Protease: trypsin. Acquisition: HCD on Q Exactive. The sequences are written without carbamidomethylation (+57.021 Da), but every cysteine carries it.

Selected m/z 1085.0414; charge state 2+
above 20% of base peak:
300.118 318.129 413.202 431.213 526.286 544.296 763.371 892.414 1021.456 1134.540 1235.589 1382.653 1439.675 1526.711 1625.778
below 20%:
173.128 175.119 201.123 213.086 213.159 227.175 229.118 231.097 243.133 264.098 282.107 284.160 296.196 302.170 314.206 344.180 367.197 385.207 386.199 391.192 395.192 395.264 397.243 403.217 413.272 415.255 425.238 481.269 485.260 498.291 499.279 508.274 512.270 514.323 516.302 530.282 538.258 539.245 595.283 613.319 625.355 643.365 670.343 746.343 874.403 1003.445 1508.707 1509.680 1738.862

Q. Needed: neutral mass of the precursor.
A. M = (m/z − 1.00728) × 2 = 2168.068 Da.

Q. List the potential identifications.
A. ETSLLVSGFTIEEPAGFSER
Match probability: 99%

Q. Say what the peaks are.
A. 763.371 (y7); 1526.711 (y14); 413.202 (b4-H2O); 1021.456 (y9); 1235.589 (y11); 1439.675 (y13); 1625.778 (y15); 892.414 (y8); 300.118 (b3-H2O); 526.286 (b5-H2O); 1134.540 (y10); 431.213 (b4); 544.296 (b5); 318.129 (b3); 1382.653 (y12); 391.192 (y3); 314.206 (SLL internal); 175.119 (y1); 516.302 (a5); 625.355 (b6-H2O); 201.123 (SL internal); 284.160 (TSL-H2O internal); 595.283 (y5); 302.170 (TSL internal); 415.255 (TSLL internal); 403.217 (a4); 296.196 (SLL-H2O internal); 1738.862 (y16); 746.343 (y7-NH3); 213.086 (b2-H2O); 231.097 (b2); 643.365 (b6); 1508.707 (y14-H2O); 243.133 (IE internal); 227.175 (LL internal); 1003.445 (y9-H2O); 413.272 (SLLV internal); 173.128 (SL-CO internal); 1509.680 (y14-NH3); 538.258 (y4); 213.159 (LV internal); 344.180 (TIE internal); 874.403 (y8-H2O)

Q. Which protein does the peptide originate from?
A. Histidine kinase/HSP90-like ATPase domain-containing protein (BJF96_g10073, A0AA44W839), residues 642 to 661 (shared; other genes: 1).

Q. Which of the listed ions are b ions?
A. b2, b3, b4, b5 and b6.

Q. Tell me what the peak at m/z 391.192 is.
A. The peak at m/z 391.192 comes from y3, that is, the last 3 residues (SER), charge 1+.

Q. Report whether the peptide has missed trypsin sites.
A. There are none.